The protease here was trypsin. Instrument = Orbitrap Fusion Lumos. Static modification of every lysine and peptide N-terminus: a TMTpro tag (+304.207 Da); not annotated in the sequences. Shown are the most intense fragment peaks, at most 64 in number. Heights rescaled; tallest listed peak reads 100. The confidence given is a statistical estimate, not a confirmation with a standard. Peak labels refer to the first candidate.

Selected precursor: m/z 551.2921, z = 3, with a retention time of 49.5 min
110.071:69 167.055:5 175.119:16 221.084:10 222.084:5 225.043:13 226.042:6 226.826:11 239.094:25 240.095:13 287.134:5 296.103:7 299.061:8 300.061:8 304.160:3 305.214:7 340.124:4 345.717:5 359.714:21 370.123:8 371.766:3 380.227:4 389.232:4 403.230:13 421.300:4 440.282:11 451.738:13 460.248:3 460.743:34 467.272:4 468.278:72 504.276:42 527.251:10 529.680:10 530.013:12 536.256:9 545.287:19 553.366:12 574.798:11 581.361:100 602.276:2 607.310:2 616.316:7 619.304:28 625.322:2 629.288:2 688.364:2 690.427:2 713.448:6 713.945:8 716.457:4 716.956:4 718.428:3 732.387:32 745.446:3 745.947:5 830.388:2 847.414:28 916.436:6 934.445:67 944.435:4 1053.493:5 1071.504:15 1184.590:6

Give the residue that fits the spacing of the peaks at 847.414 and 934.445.
A residue mass of 87.032, that of serine (S), matches the observed gap of 87.031.

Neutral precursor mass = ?
1650.854 Da, obtained as 3 × (m/z − 1.00728).

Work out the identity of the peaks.
581.36,b2
468.28,b1
110.07,imm(H)
934.45,y8
504.28,y4
460.74,b5^2+
732.39,y6
619.30,y5
847.41,y7
359.71,b3^2+
545.29,p-H2O^3+
175.12,y1
1071.50,y9
403.23,y3
451.74,b5-H2O^2+
553.37,a2
574.80,b7^2+
440.28,a1
527.25,y9-H2O^2+
536.26,y9^2+
305.21,tag ion
616.32,b8-H2O^2+
916.44,y8-H2O
1184.59,y10
287.13,y2-NH3
1053.49,y9-H2O
340.12,internal-HSD
304.16,y2
830.39,y7-NH3
625.32,b8^2+
602.28,y5-NH3
690.43,a3

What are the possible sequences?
{"YLHSDIDTVER": "99%"}